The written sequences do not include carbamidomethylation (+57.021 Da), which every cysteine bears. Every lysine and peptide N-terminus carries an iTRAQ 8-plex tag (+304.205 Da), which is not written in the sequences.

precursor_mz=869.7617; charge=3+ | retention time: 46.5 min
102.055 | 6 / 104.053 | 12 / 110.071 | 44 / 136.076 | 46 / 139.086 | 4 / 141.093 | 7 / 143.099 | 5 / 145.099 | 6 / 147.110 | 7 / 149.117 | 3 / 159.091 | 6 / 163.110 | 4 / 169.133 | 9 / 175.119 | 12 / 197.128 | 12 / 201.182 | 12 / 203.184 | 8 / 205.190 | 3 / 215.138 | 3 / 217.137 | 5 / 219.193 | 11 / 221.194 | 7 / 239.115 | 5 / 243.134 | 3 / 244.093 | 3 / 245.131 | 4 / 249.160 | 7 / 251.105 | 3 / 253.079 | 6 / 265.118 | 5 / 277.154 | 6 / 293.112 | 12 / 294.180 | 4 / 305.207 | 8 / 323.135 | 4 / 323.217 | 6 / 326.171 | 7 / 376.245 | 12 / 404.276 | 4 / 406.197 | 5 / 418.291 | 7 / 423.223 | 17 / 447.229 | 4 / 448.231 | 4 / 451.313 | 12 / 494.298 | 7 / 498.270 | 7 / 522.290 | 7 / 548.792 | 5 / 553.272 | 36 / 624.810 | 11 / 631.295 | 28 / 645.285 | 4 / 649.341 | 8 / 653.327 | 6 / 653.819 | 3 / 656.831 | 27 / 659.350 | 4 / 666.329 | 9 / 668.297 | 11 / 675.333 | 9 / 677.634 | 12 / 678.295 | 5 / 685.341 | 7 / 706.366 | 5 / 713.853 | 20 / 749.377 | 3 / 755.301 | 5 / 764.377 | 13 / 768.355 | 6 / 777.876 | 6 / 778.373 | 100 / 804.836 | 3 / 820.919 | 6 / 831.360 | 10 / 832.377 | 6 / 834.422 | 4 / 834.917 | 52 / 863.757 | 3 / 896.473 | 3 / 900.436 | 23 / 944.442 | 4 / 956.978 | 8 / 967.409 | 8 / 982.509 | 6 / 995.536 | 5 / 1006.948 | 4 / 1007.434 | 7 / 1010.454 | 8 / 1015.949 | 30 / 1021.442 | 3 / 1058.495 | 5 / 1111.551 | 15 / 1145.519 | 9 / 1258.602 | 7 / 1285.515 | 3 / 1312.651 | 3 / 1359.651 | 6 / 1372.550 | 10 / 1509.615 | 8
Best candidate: ATGDGYLEHTLSNIYN[Deamidated]SAYGR
Assignment confidence: 99%
Modified residues: deamidation on N16
Molecular formula: C107[13C]7H171N30[15N]O39
Monoisotopic mass: 2606.2556 Da
Precursor error: +3.0 ppm
Share of listed intensity explained: 28%
Bonds covered: 14 of 20
Protein: Protein containing Polysaccharide lyase family 8, central (C7M84_023749, A0A3R7QLT7)
Precursor neutral mass: 2606.263 Da
Fragment matches: 102.055 (imm(E)) | 110.071 (imm(H)) | 136.076 (imm(Y)) | 175.119 (y1) | 376.245 (b1) | 406.197 (int(YLE)) | 448.231 (y4-H2O) | 553.272 (y5) | 624.810 (b9++) | 649.341 (b4) | 666.329 (b10-H2O++) | 668.297 (y6) | 675.333 (b10++) | 706.366 (b5) | 831.360 (y7) | 863.757 (parent-H2O+++) | 944.442 (y8) | 982.509 (b7) | 1058.495 (y9) | 1111.551 (b8) | 1145.519 (y10) | 1258.602 (y11) | 1359.651 (y12)

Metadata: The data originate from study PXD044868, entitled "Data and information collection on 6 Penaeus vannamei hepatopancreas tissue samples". In terms of species, the sample is from Penaeus vannamei. Sample details: material: hepatopancreas; treatment: white spot syndrome virus infection; time: 12 h post infection. The peptides come from proteins digested with trypsin. Acquisition was done on Q Exactive HF.